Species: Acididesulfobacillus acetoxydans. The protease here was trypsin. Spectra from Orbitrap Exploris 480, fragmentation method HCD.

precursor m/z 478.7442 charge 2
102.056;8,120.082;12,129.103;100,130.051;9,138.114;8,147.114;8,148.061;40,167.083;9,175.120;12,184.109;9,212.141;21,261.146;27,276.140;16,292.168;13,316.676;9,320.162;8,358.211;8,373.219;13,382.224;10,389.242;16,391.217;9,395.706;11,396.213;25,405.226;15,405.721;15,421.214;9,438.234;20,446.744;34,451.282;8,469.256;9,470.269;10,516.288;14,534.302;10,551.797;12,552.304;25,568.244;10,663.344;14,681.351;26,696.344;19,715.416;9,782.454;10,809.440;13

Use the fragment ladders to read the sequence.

The precursor ion at m/z 478.7442 carries charge 2+, so its neutral mass is 955.474 Da.

y series, reading in from the C-terminus, initial value water plus a proton (19.018):
y1 148.061: +129.043 = E
y2 261.146: +113.085 = L/I
y3 389.242: +128.096 = K
y4 552.304: +163.062 = Y
y5 681.351: +129.047 = E
y6 809.440: +128.089 = K
Remaining mass between the last y ion and MH+: 147.04 = M(+15.99)

Start at 1.007 (a proton) and follow the b series from the N-terminus:
b2 276.140: +275.133 = possibly F + Q, or K + M(+15.99) (order not shown)
b4 568.244: +292.104 = possibly E + Y (order not shown)
b5 696.344: +128.100 = K
From: last b ion; to: whole peptide (MH+ - H2O); difference: 242.13 = possibly E + L/I, or K + N (order not shown)

The peptide M[Oxidation]KEYKLE is the match, with a theoretical mass of 955.468 Da. The masses do not tell L from I, so that choice is not read from the ladders.

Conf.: high, 99%
Peak assignments:
imm. E 102.056
y1-H2O 130.051
y1 148.061
b2-CH4SO 212.141
y2 261.146
b2 276.140
y3 389.242
b6-H2O²⁺ 396.213
y6²⁺ 405.226
internal-KEY 421.214
precursor-CH4SO²⁺ 446.744
y4-H2O 534.302
y4 552.304
b4 568.244
y5-H2O 663.344
y5 681.351
b5 696.344
y6 809.440